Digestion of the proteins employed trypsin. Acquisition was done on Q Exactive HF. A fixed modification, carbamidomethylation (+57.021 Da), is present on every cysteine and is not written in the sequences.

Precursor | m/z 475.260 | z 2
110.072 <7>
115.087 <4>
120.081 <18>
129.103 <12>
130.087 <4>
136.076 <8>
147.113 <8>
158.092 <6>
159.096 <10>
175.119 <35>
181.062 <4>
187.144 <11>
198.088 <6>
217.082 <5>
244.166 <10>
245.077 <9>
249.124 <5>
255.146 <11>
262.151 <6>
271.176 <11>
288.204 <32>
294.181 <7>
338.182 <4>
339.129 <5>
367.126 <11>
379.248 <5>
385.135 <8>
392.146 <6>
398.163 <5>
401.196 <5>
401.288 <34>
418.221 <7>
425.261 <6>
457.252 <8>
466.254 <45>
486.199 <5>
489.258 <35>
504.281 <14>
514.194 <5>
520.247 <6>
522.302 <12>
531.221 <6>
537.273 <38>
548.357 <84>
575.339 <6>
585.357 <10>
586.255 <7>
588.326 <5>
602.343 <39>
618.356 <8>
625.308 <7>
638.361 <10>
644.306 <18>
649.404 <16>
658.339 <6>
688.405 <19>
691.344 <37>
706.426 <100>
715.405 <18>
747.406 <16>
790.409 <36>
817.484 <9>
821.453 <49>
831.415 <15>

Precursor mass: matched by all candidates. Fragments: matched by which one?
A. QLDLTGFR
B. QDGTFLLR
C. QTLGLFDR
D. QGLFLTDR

B - QDGTFLLR.

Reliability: very high, 99%
Peak assignments: 175.119 y1; 288.204 y2; 401.288 y3; 548.357 y4; 649.404 y5; 706.426 y6; 821.453 y7; 158.092 y1-NH3; 271.176 y2-NH3; 385.135 b4-NH3; 531.221 b5-H2O; 644.306 b6-H2O; 466.254 prec-H2O^2; 249.124 internal TF; 120.081 immonium F